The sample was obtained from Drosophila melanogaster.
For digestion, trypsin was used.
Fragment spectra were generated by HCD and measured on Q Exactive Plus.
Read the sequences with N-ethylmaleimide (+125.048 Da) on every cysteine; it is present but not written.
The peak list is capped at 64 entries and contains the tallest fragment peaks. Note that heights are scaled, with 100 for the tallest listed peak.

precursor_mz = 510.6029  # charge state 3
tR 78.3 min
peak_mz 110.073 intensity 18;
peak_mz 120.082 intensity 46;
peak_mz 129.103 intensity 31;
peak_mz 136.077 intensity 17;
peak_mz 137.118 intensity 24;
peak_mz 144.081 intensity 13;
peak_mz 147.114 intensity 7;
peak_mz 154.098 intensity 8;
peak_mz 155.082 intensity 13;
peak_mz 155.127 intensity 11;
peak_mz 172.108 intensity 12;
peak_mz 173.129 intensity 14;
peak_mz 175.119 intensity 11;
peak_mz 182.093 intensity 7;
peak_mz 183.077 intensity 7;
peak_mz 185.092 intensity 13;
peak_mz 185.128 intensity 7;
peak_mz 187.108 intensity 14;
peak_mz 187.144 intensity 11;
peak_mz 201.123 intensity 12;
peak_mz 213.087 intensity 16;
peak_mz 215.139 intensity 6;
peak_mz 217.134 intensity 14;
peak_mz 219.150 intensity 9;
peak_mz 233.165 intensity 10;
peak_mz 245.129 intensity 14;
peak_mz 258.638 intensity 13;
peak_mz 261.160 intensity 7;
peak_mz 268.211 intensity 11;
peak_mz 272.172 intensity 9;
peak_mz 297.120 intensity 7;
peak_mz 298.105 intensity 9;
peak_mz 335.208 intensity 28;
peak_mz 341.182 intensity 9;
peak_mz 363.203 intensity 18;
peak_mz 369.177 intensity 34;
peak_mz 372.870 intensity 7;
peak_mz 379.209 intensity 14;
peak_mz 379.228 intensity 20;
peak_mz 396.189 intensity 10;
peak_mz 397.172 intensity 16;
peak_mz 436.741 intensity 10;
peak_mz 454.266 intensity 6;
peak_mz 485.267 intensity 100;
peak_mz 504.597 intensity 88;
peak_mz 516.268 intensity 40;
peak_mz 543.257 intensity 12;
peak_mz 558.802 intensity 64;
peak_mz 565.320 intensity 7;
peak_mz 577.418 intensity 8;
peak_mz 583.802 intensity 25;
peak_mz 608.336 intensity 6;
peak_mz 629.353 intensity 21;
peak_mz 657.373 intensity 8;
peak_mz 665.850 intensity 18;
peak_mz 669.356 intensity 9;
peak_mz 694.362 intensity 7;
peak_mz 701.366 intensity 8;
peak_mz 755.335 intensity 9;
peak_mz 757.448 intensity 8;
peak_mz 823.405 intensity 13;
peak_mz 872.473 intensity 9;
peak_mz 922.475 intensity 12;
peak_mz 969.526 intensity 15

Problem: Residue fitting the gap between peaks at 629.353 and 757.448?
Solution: The residue mass of lysine (K) is 128.095, which matches the gap of 128.095.

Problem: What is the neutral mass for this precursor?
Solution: 1528.787 Da, found by subtracting 1.00728 from the m/z and multiplying the difference by 3.

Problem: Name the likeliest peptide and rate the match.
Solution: {"QADVFPDKLHFGR": "99%"}

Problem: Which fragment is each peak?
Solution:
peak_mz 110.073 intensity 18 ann H immonium;
peak_mz 120.082 intensity 46 ann F immonium;
peak_mz 129.103 intensity 31 ann unknown;
peak_mz 136.077 intensity 17 ann unknown;
peak_mz 137.118 intensity 24 ann unknown;
peak_mz 144.081 intensity 13 ann unknown;
peak_mz 147.114 intensity 7 ann unknown;
peak_mz 154.098 intensity 8 ann unknown;
peak_mz 155.082 intensity 13 ann unknown;
peak_mz 155.127 intensity 11 ann unknown;
peak_mz 172.108 intensity 12 ann a2;
peak_mz 173.129 intensity 14 ann unknown;
peak_mz 175.119 intensity 11 ann y1;
peak_mz 182.093 intensity 7 ann b2-H2O;
peak_mz 183.077 intensity 7 ann b2-NH3;
peak_mz 185.092 intensity 13 ann internal PD-CO;
peak_mz 185.128 intensity 7 ann unknown;
peak_mz 187.108 intensity 14 ann unknown;
peak_mz 187.144 intensity 11 ann unknown;
peak_mz 201.123 intensity 12 ann unknown;
peak_mz 213.087 intensity 16 ann internal PD;
peak_mz 215.139 intensity 6 ann unknown;
peak_mz 217.134 intensity 14 ann internal FP-CO;
peak_mz 219.150 intensity 9 ann unknown;
peak_mz 233.165 intensity 10 ann unknown;
peak_mz 245.129 intensity 14 ann internal FP;
peak_mz 258.638 intensity 13 ann y4^2;
peak_mz 261.160 intensity 7 ann unknown;
peak_mz 268.211 intensity 11 ann unknown;
peak_mz 272.172 intensity 9 ann unknown;
peak_mz 297.120 intensity 7 ann b3-H2O;
peak_mz 298.105 intensity 9 ann b3-NH3;
peak_mz 335.208 intensity 28 ann unknown;
peak_mz 341.182 intensity 9 ann internal PDK;
peak_mz 363.203 intensity 18 ann unknown;
peak_mz 369.177 intensity 34 ann unknown;
peak_mz 372.870 intensity 7 ann unknown;
peak_mz 379.209 intensity 14 ann y3;
peak_mz 379.228 intensity 20 ann y6^2;
peak_mz 396.189 intensity 10 ann b4-H2O;
peak_mz 397.172 intensity 16 ann b4-NH3;
peak_mz 436.741 intensity 10 ann y7^2;
peak_mz 454.266 intensity 6 ann internal PDKL;
peak_mz 485.267 intensity 100 ann y8^2;
peak_mz 504.597 intensity 88 ann precursor-H2O^3;
peak_mz 516.268 intensity 40 ann y4;
peak_mz 543.257 intensity 12 ann b5-H2O;
peak_mz 558.802 intensity 64 ann y9^2;
peak_mz 565.320 intensity 7 ann unknown;
peak_mz 577.418 intensity 8 ann unknown;
peak_mz 583.802 intensity 25 ann unknown;
peak_mz 608.336 intensity 6 ann y10^2;
peak_mz 629.353 intensity 21 ann y5;
peak_mz 657.373 intensity 8 ann unknown;
peak_mz 665.850 intensity 18 ann y11^2;
peak_mz 669.356 intensity 9 ann unknown;
peak_mz 694.362 intensity 7 ann unknown;
peak_mz 701.366 intensity 8 ann y12^2;
peak_mz 755.335 intensity 9 ann b7-H2O;
peak_mz 757.448 intensity 8 ann y6;
peak_mz 823.405 intensity 13 ann unknown;
peak_mz 872.473 intensity 9 ann y7;
peak_mz 922.475 intensity 12 ann unknown;
peak_mz 969.526 intensity 15 ann y8

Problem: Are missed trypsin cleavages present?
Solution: Yes: after K8 (1 in all).

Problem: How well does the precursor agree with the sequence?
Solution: That is an error of +5.4 ppm, since the calculated m/z is 510.6002.

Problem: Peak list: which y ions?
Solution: y1, y3, y4, y5, y6, y7, y8, y9, y10, y11 and y12.